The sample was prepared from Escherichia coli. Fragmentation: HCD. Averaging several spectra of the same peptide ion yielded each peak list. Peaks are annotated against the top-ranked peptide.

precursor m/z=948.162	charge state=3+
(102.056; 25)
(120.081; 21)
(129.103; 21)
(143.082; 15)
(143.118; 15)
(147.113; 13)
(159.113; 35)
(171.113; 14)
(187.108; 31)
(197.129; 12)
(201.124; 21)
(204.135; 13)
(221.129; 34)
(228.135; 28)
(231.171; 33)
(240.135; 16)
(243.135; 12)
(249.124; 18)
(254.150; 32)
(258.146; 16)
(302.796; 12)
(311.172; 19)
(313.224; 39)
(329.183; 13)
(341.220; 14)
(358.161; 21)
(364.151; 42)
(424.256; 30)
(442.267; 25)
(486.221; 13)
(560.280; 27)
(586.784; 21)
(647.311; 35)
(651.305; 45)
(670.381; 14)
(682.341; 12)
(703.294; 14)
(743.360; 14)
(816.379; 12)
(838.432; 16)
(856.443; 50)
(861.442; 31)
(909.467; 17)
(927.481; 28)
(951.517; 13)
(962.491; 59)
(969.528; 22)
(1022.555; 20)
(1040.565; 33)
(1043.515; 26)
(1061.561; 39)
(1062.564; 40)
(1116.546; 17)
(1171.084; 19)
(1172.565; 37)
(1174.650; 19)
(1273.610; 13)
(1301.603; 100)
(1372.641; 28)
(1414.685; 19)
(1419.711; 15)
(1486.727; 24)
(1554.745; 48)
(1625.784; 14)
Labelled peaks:
ion	m/z
y2	231.171
b2	171.113
b3	228.135
b4	341.220
b5	442.267
b7	670.381
b9	856.443
b10	969.528
b11	1040.565
b22 2+	1171.084
b5-H2O	424.256
b9-H2O	838.432
b10-H2O	951.517
b11-H2O	1022.555
b17-H2O 2+	861.442
a2	143.118
a4	313.224
internal ASV-H2O	240.135
internal ASV	258.146
internal GGIT	329.183
E immonium	102.056
First choice: IGGITLDADLAPGEYRPLTEEEIASVI (90%)
PTMs: none
Chemical formula: C126H204N30O44
Theoretical neutral mass: 2841.4648 Da
Cleavages seen: 10 of 26